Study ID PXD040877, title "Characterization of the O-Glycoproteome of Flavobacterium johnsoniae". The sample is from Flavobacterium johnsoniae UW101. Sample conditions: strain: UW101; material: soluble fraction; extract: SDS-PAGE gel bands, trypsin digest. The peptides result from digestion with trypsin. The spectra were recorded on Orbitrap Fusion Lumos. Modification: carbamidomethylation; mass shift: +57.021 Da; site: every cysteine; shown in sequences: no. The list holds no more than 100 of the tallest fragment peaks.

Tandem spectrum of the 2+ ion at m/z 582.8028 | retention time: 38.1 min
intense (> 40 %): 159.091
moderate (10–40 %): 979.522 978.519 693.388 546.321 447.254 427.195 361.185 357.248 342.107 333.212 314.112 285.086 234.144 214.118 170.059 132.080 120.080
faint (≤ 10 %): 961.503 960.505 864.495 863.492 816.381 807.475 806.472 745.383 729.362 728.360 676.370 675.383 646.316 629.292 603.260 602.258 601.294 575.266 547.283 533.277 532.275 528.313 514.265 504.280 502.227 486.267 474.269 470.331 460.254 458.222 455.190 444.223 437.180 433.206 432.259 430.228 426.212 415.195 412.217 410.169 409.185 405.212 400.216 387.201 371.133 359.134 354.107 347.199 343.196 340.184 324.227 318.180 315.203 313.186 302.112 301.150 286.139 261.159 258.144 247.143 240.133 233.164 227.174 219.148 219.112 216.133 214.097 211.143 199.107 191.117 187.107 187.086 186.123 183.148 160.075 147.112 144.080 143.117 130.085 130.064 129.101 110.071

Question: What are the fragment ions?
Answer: imm F = 120.080, y_1-H2O = 129.101, y_1-NH3 = 130.085, y_1 = 147.112, imm W = 159.091, int(VN-CO) = 186.123, int(VS) = 187.107, int(VN) = 214.118, y_2-H2O = 216.133, int(FV-CO) = 219.148, int(LF-CO) = 233.164, y_2 = 234.144, int(FV) = 247.143, int(LF) = 261.159, b_2-NH3 = 285.086, int(N(+0.98)GL) = 286.139, int(NVS) = 301.150, b_2 = 302.112, int(VNV) = 313.186, y_3-H2O = 315.203, int(GLF) = 318.180, y_3 = 333.212, b_3-NH3 = 342.107, y_6²⁺ = 347.199, b_3 = 359.134, int(FVN) = 361.185, int(VNVS) = 400.216, y_4-NH3 = 430.228, int(N(+0.98)GLF) = 433.206, y_4 = 447.254, b_4-NH3 = 455.190, int(FVNV) = 460.254, int(LFVN) = 474.269, y_5-H2O = 528.313, y_5 = 546.321, b_5-NH3 = 602.258, y_6-H2O = 675.383, y_6-NH3 = 676.370, y_6 = 693.388, y_7 = 806.472, y_8 = 863.492, y_9-H2O = 960.505, y_9-NH3 = 961.503, y_9 = 978.519

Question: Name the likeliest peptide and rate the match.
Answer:
* WN(+0.98)GLFVNVSK (prob. 0.99)

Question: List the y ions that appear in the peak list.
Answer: y1, y2, y3, y4, y5, y6, y7, y8 and y9.

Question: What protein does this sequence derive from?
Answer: DNA topoisomerase 1 (topA, A5FIU3), residues 724 to 733.

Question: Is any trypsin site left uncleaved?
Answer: None were missed.

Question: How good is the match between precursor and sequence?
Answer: The deviation from the calculated m/z of 582.8060 is -5.5 ppm.